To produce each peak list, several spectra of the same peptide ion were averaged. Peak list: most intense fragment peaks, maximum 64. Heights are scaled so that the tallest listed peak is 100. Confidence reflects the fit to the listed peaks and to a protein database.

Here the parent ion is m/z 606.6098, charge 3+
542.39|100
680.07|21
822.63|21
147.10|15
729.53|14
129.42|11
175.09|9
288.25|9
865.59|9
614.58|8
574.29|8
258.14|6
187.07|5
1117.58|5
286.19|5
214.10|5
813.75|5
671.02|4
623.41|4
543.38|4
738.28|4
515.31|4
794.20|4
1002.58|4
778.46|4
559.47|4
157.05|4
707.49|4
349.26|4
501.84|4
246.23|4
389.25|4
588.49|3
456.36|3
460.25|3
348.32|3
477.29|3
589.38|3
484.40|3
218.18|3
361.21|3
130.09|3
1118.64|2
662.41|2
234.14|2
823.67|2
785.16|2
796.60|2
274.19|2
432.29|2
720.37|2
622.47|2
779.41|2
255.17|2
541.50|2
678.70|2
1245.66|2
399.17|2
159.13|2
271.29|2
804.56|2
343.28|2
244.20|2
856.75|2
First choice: SSGEVLQDHSATEENSK - very strong
Modifications: none
Formula: C72H116N22O33
Order not fixed by the main ion series: T12-E14
Ion assignments:
542.39|100 <unassigned>
680.07|21 <y12^2>
822.63|21 <y15^2>
147.10|15 <y1>
729.53|14 <y13^2>
129.42|11 <unassigned>
175.09|9 <b2>
288.25|9 <unassigned>
865.59|9 <y8>
614.58|8 <unassigned>
574.29|8 <unassigned>
258.14|6 <unassigned>
187.07|5 <unassigned>
1117.58|5 <y10>
286.19|5 <unassigned>
214.10|5 <b3-H2O>
813.75|5 <unassigned>
671.02|4 <unassigned>
623.41|4 <y11^2>
543.38|4 <unassigned>
738.28|4 <unassigned>
515.31|4 <unassigned>
794.20|4 <y14^2>
1002.58|4 <y9>
778.46|4 <y7>
559.47|4 <y10^2>
157.05|4 <b2-H2O>
707.49|4 <y6>
349.26|4 <unassigned>
501.84|4 <y9^2>
246.23|4 <unassigned>
389.25|4 <unassigned>
588.49|3 <unassigned>
456.36|3 <unassigned>
460.25|3 <unassigned>
348.32|3 <y3>
477.29|3 <unassigned>
589.38|3 <unassigned>
484.40|3 <unassigned>
218.18|3 <unassigned>
361.21|3 <b4>
130.09|3 <unassigned>
1118.64|2 <y10 iso1>
662.41|2 <unassigned>
234.14|2 <y2>
823.67|2 <unassigned>
785.16|2 <unassigned>
796.60|2 <unassigned>
274.19|2 <unassigned>
432.29|2 <unassigned>
720.37|2 <unassigned>
622.47|2 <unassigned>
779.41|2 <y7 iso1>
255.17|2 <unassigned>
541.50|2 <unassigned>
678.70|2 <unassigned>
1245.66|2 <y11>
399.17|2 <unassigned>
159.13|2 <unassigned>
271.29|2 <unassigned>
804.56|2 <unassigned>
343.28|2 <unassigned>
244.20|2 <unassigned>
856.75|2 <unassigned>

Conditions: Sample species: Zea mays. The experiment used HCD for fragmentation. Expect fragment mass errors of up to 0.5 m/z.